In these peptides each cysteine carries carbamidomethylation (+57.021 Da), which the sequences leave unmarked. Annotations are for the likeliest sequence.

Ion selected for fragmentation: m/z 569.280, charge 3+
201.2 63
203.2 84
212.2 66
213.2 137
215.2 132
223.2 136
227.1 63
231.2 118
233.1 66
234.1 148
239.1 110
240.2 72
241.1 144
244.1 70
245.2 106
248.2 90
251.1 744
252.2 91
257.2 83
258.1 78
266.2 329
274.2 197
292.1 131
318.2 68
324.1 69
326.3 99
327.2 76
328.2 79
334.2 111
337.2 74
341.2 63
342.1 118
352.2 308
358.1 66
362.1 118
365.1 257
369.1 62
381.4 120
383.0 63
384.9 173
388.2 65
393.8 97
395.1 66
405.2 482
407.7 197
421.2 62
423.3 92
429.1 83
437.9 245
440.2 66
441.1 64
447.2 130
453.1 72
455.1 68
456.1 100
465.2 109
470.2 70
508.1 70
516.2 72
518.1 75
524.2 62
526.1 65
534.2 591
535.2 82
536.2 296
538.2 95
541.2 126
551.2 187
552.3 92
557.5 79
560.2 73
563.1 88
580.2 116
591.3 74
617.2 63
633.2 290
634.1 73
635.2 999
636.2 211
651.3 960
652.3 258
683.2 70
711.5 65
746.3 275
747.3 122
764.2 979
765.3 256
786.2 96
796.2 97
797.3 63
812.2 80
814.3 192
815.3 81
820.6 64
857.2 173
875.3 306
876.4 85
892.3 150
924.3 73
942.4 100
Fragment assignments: 203.2 = y3^2, 251.1 = b2, 274.2 = y2, 324.1 = a3, 326.3 = b6^2, 334.2 = b3-H2O, 352.2 = b3, 405.2 = y3, 407.7 = b7^2, 447.2 = b4-H2O or y7^2, 465.2 = b4, 516.2 = y4-H2O, 534.2 = y4, 535.2 = y4 13C, 536.2 = b5 or b9^2, 617.2 = y5-H2O, 633.2 = b6-H2O, 634.1 = b6-H2O 13C, 635.2 = y5, 636.2 = y5 13C, 651.3 = b6 or b11^2, 746.3 = y6-H2O, 747.3 = y6-H2O 13C, 764.2 = y6, 765.3 = y6 13C, 814.3 = b7, 815.3 = b7 13C, 892.3 = y7, 942.4 = b8
Candidates: {"LHTLADYQETEMVR": "very strong"}
Theoretical neutral mass: 1704.8141 Da | Intensity explained: 53% | Bond coverage: 10 of 13 | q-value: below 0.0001 | Protein's organism: Bacillus subtilis

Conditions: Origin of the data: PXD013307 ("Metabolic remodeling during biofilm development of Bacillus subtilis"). Biological source: Bacillus subtilis subsp. subtilis NCIB 3610 = ATCC 6051 = DSM 10. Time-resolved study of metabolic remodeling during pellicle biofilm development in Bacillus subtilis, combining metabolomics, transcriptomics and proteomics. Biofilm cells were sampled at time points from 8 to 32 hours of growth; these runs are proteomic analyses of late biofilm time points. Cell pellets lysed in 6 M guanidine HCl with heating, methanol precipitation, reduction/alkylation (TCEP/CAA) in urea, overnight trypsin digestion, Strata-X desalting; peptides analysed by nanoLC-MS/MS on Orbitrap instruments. Conditions of this sample: strain: NCIB 3610; material: pellicle biofilm cells; time: 28 h. The protease here was trypsin. Fragmentation mode: HCD. Fragment masses are of low resolution, good to about 0.5 m/z.